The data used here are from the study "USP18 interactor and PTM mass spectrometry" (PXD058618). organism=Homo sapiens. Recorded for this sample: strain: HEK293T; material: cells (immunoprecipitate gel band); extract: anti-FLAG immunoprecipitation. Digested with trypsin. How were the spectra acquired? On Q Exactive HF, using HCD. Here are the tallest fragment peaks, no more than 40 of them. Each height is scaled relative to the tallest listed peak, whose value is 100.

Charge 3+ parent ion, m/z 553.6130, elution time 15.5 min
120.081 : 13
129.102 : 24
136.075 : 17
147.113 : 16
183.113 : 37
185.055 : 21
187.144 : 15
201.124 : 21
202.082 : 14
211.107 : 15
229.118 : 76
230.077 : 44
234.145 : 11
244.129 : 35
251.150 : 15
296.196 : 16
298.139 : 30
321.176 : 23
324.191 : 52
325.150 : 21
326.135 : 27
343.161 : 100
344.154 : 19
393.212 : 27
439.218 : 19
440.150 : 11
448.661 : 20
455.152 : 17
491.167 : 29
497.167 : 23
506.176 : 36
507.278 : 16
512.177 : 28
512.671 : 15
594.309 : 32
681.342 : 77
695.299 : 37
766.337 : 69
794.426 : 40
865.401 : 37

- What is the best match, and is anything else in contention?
  LHEDAEAVLSSSVSSK (prob. 0.99)

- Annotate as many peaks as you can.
  y1-H2O = 129.10 | y1 = 147.11 | y2 = 234.15 | b2 = 251.15 | y3 = 321.18 | y5 = 507.28 | y6 = 594.31 | y7 = 681.34 | b6 = 695.30 | b7 = 766.34 | y8 = 794.43 | b8 = 865.40

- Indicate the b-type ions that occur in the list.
  b2, b6, b7 and b8.